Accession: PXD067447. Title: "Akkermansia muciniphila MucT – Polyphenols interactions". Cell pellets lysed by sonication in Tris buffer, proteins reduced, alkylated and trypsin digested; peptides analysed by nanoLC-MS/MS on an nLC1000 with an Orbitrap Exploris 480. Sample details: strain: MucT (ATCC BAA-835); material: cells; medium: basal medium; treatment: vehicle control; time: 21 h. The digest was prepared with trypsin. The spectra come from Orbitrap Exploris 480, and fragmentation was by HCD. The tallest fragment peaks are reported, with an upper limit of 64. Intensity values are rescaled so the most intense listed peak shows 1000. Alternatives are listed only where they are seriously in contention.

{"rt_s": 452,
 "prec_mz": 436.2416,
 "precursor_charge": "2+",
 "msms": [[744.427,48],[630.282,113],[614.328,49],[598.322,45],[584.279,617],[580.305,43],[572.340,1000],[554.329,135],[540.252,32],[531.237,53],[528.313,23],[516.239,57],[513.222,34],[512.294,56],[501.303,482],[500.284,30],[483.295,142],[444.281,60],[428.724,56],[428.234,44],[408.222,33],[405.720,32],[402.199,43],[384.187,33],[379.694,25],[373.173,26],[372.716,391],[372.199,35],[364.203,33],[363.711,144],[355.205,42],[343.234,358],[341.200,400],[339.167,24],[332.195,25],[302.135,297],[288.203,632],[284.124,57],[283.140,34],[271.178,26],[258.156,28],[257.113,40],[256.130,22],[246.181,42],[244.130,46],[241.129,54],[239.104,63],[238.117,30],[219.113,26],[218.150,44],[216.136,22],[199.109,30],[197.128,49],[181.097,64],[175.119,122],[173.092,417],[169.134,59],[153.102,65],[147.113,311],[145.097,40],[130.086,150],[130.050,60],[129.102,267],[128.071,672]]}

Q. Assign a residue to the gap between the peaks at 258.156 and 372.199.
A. A difference of 114.043 is observed; it matches asparagine (N), residue mass 114.043.

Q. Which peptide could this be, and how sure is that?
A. TRNPDIR
Estimated confidence: 85%
Also possible: something else (15%)

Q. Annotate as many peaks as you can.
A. 175.119 is y1, 241.129 is b2-NH3, 258.156 is b2, 271.178 is y2-NH3, 288.203 is y2, 372.199 is b3, 500.284 is y4, 584.279 is b5, 614.328 is y5

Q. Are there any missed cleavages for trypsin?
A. Yes, 1; the enzyme did not cut after R2.

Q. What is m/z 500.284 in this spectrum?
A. The ion y4 accounts for m/z 500.284: the last 4 residues (PDIR), charge 1+.

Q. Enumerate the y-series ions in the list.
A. y1, y2, y4 and y5.

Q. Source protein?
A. Cysteine synthase (Amuc_2014, B2UP53), residues 194 to 200.